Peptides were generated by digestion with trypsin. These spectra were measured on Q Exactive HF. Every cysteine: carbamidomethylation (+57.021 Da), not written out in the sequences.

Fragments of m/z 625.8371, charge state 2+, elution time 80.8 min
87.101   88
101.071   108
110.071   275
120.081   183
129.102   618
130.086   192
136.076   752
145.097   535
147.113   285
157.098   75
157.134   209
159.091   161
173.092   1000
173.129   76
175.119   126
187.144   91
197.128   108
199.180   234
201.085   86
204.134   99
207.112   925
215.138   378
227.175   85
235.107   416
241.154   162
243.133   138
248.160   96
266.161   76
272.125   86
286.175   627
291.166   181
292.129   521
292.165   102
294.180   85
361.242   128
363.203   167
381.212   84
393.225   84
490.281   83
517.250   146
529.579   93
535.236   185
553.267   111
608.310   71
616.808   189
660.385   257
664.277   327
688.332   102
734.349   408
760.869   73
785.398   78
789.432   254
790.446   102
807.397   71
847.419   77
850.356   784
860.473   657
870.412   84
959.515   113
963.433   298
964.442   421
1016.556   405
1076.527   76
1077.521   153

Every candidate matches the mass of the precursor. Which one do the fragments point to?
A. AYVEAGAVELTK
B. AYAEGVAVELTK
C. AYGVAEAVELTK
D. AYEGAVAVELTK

It's C: AYGVAEAVELTK. b and y ions matched in the spectrum: 7 for A, 7 for B, 10 for C and 7 for D.

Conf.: 0.99
What each peak is: 129.102 y1-H2O+, 130.086 y1-NH3+, 136.076 imm Y, 147.113 y1+, 207.112 a2+, 235.107 b2+, 248.160 y2+, 272.125 internal AEA, 292.129 b3+, 361.242 y3+, 490.281 y4+, 660.385 y6+, 789.432 y7+, 860.473 y8+, 1016.556 y10+
Probable second peptide in the scan: TALLWEDESGK (2+, m/z 624.81): 173.092 b2+, 204.134 y2+, 286.175 b3+, 291.166 y3+, 535.236 y5+, 664.277 y6+, 850.356 y7+, 963.433 y8+, 1076.527 y9+